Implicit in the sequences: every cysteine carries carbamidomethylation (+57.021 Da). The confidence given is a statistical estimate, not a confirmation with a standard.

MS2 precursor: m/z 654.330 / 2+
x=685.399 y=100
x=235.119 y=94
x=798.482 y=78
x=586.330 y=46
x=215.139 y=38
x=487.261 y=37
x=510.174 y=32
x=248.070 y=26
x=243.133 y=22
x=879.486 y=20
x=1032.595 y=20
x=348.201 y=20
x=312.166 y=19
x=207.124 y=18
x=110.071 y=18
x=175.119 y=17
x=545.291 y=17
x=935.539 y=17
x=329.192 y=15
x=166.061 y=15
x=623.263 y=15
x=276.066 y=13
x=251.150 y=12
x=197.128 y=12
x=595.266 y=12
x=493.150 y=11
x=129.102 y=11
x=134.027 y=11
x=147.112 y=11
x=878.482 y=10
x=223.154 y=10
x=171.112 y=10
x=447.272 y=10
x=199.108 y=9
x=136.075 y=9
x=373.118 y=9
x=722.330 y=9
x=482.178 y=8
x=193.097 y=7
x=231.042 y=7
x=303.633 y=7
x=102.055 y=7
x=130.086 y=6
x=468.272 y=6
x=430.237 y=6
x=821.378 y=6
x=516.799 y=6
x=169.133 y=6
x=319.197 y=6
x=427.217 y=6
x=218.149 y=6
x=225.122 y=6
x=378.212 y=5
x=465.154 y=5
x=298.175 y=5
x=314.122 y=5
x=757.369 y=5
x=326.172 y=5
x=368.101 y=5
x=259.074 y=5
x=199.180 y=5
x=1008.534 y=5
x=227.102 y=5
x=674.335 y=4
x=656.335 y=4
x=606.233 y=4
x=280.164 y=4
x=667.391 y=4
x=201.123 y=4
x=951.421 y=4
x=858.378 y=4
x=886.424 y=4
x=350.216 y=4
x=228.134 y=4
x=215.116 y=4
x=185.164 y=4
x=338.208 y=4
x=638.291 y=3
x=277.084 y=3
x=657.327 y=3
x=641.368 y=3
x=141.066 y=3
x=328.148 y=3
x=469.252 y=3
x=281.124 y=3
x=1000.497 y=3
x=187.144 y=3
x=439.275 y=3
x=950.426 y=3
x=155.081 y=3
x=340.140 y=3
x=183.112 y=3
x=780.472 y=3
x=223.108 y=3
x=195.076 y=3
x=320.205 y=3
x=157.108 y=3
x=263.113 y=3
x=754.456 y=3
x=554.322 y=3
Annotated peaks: 685.399 y7, 235.119 int. PH, 798.482 y8, 586.330 y6, 487.261 y5, 510.174 b4, 248.070 a2, 1032.595 y10, 348.201 int. PHI, 312.166 y3-NH3, 207.124 int. PH-CO, 110.071 immonium H, 175.119 y1, 935.539 y9, 329.192 y3, 623.263 b5, 276.066 b2, 251.150 int. HI, 595.266 a5, 223.154 int. HI-CO, 171.112 int. TP-CO, 447.272 int. PHIV, 199.108 int. TP, 373.118 b3, 722.330 b6, 482.178 a4, 468.272 y9++, 430.237 y4, 516.799 y10++, 667.391 y7-H2O, 350.216 int. HIV, 215.116 y2-NH3, 469.252 y5-H2O, 155.081 int. PG, 780.472 y8-H2O, 157.108 y1-H2O
Proposed peptides:
* DCPHIVVGTPGR, 0.99
Calculated mass: 1306.6452 Da; Share of listed intensity explained: 63%; Bonds covered: 9 of 11; From protein: Spliceosome RNA helicase DDX39B homolog (hel-1, Q18212); Species: Caenorhabditis elegans; Measured neutral mass: 1306.645 Da; Residues the ladder does not order: D1-C2, P10-G11

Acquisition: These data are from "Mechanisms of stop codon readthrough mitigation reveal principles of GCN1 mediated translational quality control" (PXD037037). The study covers Caenorhabditis elegans and Homo sapiens. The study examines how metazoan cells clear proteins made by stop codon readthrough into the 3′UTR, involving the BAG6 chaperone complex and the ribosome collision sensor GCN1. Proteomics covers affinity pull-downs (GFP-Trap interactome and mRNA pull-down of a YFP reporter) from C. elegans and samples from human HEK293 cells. Proteolysis: trypsin. Fragmentation by HCD; spectra measured on Q Exactive HF.